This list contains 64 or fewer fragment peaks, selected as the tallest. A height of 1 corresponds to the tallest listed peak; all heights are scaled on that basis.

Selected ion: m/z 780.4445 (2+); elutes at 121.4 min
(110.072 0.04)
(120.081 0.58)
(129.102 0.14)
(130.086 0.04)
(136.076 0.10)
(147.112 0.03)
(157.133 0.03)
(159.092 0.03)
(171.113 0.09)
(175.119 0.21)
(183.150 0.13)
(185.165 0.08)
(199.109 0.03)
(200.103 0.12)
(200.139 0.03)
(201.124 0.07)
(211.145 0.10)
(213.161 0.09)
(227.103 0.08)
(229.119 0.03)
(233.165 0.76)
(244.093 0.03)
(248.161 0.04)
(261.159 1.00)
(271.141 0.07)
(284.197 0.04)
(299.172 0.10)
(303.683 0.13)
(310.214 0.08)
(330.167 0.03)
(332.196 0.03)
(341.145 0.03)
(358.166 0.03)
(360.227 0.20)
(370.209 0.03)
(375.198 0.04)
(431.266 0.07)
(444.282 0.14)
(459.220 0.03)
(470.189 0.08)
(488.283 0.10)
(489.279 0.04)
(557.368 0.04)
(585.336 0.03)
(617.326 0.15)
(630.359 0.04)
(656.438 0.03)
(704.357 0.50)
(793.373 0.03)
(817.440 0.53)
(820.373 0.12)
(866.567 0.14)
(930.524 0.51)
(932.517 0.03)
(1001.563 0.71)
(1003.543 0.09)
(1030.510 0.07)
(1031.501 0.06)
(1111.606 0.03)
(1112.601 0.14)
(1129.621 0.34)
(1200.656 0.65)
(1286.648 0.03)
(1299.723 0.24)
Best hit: FLVAQALLSELAER
Certainty: confident
Modified residues: none
Calculated monoisotopic mass: 1558.8719 Da
Precursor mass error: +1.6 ppm
Intensity explained: 78%
Bond coverage: 11 of 13
Protein: Isoleucine--tRNA ligase (ileS, Q8DVD3)
Species: Streptococcus mutans
Peak labels: {"120.081": "imm(F)", "171.113": "internal VA", "175.119": "y1", "185.165": "internal LV-28", "200.103": "internal AQ", "201.124": "internal LS", "213.161": "internal LV", "233.165": "a2", "261.159": "b2", "271.141": "internal AQA", "284.197": "internal LVA", "299.172": "internal VAQ", "330.167": "internal LSE", "360.227": "b3", "370.209": "internal VAQA", "375.198": "y3", "431.266": "b4", "488.283": "y4", "617.326": "y5", "630.359": "b6", "704.357": "y6", "817.440": "y7", "930.524": "y8", "1001.563": "y9", "1111.606": "y10-18", "1112.601": "y10-17", "1129.621": "y10", "1200.656": "y11", "1299.723": "y12"}

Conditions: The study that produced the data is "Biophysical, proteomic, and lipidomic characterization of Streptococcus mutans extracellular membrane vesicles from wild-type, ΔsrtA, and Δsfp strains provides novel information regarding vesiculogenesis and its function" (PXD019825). Sample origin: Streptococcus mutans serotype C. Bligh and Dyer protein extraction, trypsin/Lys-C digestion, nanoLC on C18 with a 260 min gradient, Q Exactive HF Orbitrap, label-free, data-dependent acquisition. Recorded for this sample: material: cytoplasmic membrane; medium: Terleckyj defined medium; genotype: wild type. Digestion: trypsin. Data were collected on Q Exactive HF.